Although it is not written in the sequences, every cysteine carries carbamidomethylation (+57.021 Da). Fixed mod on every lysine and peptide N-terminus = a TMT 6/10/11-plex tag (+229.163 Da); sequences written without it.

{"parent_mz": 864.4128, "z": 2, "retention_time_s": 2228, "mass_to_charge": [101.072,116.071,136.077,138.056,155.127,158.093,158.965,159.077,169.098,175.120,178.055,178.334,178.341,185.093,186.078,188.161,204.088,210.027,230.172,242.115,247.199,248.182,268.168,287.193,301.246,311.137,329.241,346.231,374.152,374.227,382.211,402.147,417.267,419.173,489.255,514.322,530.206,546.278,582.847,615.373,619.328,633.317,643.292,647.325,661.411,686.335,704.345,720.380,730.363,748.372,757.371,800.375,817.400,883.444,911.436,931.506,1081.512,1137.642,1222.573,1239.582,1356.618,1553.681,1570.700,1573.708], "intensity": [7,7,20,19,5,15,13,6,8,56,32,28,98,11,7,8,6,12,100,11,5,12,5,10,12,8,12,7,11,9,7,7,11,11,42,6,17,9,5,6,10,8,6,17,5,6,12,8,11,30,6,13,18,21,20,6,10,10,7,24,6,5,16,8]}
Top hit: GSDGTTYPSGCQLR
How sure: 99%
Modified residues: only the fixed ones
Molecular formula: C68[13C]4H115N20[15N]O26S
Matched intensity: 53%
Bond coverage: 9 of 13
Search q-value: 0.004
Protein match: Insulin-like growth factor-binding protein 7 (IGFBP7, Q16270)
Residues: 121-134
Protein's organism: Homo sapiens
Residues whose order the peaks leave open: P8-S9, G10-L13
Interpreted peaks:
175.120	y1
633.317	y5
817.400	y7
1081.512	y9
1239.582	y11
287.193	b1
374.227	b2
489.255	b3
546.278	b4
647.325	b5
748.372	b6
911.436	b7
158.093	y1-NH3
800.375	y7-NH3
1222.573	y11-NH3
730.363	b6-H2O
346.231	a2
619.328	a5
720.380	a6
883.444	a7
242.115	internal PSG
402.147	internal PSGC
530.206	internal PSGCQ
643.292	internal PSGCQL
101.072	imm Q
136.077	imm Y
230.172	whole tag

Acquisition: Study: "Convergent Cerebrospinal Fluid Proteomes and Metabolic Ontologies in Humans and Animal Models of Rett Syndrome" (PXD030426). Species listed for the study: Homo sapiens and Rattus norvegicus. Digestion protease: trypsin. Note that the data were acquired on Orbitrap Fusion Lumos with HCD fragmentation.